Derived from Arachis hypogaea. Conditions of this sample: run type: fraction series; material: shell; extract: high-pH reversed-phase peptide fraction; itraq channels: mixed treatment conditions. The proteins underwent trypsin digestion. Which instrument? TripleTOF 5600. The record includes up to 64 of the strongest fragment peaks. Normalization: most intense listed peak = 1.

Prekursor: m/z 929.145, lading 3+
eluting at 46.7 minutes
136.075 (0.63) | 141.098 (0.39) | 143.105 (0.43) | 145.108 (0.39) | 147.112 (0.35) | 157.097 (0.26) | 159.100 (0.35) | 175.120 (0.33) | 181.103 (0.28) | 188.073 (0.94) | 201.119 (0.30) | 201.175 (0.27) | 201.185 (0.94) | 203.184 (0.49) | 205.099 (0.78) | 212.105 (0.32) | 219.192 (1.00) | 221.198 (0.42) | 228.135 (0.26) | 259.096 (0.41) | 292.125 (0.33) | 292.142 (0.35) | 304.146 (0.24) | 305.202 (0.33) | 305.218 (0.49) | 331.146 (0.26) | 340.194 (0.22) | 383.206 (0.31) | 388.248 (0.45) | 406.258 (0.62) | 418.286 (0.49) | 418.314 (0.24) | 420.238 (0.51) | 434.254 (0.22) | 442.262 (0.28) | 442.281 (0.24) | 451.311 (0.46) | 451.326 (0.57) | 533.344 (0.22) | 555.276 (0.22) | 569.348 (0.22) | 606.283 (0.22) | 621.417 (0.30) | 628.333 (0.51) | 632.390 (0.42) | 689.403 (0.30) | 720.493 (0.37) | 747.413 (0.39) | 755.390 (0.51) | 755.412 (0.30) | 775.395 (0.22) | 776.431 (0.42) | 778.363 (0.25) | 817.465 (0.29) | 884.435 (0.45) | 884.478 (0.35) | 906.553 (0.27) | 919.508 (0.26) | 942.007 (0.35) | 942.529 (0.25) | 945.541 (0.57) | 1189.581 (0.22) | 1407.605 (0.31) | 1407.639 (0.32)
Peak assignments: y1 (205.10), y2 (292.13), b1 (406.26), b3 (755.41), b4 (884.44), b7 (1189.58), b10(2+) (942.01), y3-18 (331.15), imm. Y (136.08)
Call: [iTRAQ8plex]-TYWEFSAFK[iTRAQ8plex]NPTVGAEGSW (good)
Modifications: an iTRAQ 8-plex tag on the N-terminus and an iTRAQ 8-plex tag on K9
Theoretical neutral mass: 2784.4009 Da
Observed mass: 2784.413 Da
Order taken from the database: Y2-W3, F5-A7, F8-N10, P11-G17